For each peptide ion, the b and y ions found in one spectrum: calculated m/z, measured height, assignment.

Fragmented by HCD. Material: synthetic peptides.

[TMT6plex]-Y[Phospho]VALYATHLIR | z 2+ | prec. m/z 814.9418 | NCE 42
175.1190 70 y1
288.2030 17 y2
401.2871 16 y3
473.1999 100 b1
538.3460 17 y4
572.2683 31 b2
614.8019 8 b8++
639.3937 10 y5
643.3054 59 b3
710.4308 14 y6
756.3895 73 b4
873.4941 18 y7
919.4528 36 b5
986.5782 10 y8
990.4899 23 b6
1057.6152 16 y9
1091.5376 6 b7
1156.6837 13 y10
1228.5964 2 b8

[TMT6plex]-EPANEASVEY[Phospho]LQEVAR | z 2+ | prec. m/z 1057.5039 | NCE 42
175.1190 47 y1
246.1561 16 y2
345.2245 19 y3
359.2128 100 b1
456.2656 18 b2
474.2671 11 y4
527.3027 12 b3
602.3256 6 y5
641.3456 16 b4
715.4097 6 y6
770.3882 20 b5
841.4253 12 b6
928.4573 14 b7
958.4394 10 y7
1027.5258 7 b8
1087.4819 3 y8
1156.5684 10 b9
1186.5504 4 y9
1273.5824 7 y10
1344.6195 6 y11
1755.7949 4 y15

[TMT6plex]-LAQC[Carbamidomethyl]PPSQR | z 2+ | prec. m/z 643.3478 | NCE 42
175.1190 91 y1
303.1775 12 y2
343.2543 77 b1
390.2096 6 y3
414.2914 67 b2
487.2623 13 y4
542.3500 100 b3
584.3151 81 y5
702.3806 84 b4
744.3458 19 y6
872.4043 15 y7
943.4414 49 y8
983.5182 3 b7

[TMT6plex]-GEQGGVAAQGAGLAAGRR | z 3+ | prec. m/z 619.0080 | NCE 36
175.1190 45 y1
350.7143 9 y7++
388.2415 9 y3
416.2343 18 b2
459.2786 9 y4
478.7729 18 y10++
514.2914 18 y11++
530.3157 18 y5
544.2928 9 b3
549.8100 9 y12++
601.3143 9 b4
656.3657 9 y15++
658.3358 100 b5
700.4213 18 y7
720.3950 18 y16++
757.4042 91 b6
828.4413 91 b7
840.9526 36 b17++
899.4784 55 b8
956.5385 9 y10
1027.5370 18 b9
1212.6171 9 b12

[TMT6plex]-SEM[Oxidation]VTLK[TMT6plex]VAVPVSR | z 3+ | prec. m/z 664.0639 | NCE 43
175.1190 100 y1
262.1510 17 y2
317.2022 37 b1
361.2194 3 y3
446.2448 47 b2
458.2722 72 y4
542.8557 12 y8++
557.3406 17 y5
593.2802 7 b3
599.3976 35 y9++
628.3777 41 y6
632.3728 8 b7++
649.9215 40 y10++
681.9070 5 b8++
692.3486 2 b4
699.4557 11 y11++
717.4255 7 b9++
727.4461 24 y7
766.9598 2 b10++
793.3963 2 b5
815.4861 2 b11++
865.0203 2 b12++
1084.7040 6 y8
1197.7881 3 y9
1298.8357 5 y10

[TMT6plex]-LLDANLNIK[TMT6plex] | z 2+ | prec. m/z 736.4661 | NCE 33
343.2543 53 b1
376.2757 46 y1
456.3383 33 b2
489.3598 20 y2
571.3653 100 b3
603.4027 25 y3
642.4024 14 b4
716.4868 12 y4
756.4453 29 b5
830.5297 14 y5
869.5294 15 b6
901.5668 68 y6
983.5723 22 b7
1016.5938 32 y7
1096.6564 22 b8
1129.6779 26 y8